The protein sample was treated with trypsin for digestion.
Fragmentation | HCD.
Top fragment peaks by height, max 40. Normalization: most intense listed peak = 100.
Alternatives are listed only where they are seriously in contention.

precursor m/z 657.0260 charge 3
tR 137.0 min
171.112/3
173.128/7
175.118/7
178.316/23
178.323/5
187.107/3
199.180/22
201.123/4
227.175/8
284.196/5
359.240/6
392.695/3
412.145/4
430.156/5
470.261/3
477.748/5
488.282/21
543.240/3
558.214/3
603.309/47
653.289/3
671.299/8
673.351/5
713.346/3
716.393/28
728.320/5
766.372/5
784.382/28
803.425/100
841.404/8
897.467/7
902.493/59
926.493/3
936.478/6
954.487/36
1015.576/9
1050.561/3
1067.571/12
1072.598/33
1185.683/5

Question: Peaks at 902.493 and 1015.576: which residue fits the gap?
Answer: The step is 113.083; leucine or isoleucine (L/I) has residue mass 113.084 and matches it.

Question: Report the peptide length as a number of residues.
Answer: Peptide length = 19 residues.

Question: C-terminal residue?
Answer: Arginine (R).

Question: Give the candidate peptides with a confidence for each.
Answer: LIGADGEQIGIVSIDEALR, probability 0.99

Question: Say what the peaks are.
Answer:
175.12: y1+
359.24: y3+
488.28: y4+
603.31: y5+
716.39: y6+
803.43: y7+
902.49: y8+
1015.58: y9+
1072.60: y10+
1185.68: y11+
227.18: b2+
284.20: b3+
470.26: b5+
784.38: b8+
897.47: b9+
954.49: b10+
1067.57: b11+
766.37: b8-H2O+
936.48: b10-H2O+
199.18: a2+
926.49: a10+
171.11: internal IG
173.13: internal SI-CO
187.11: internal VS
201.12: internal SI
430.16: internal DGEQ

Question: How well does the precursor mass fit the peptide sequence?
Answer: The m/z calculates to 657.0249, so the error is +1.7 ppm.

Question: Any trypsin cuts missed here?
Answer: No missed cleavages.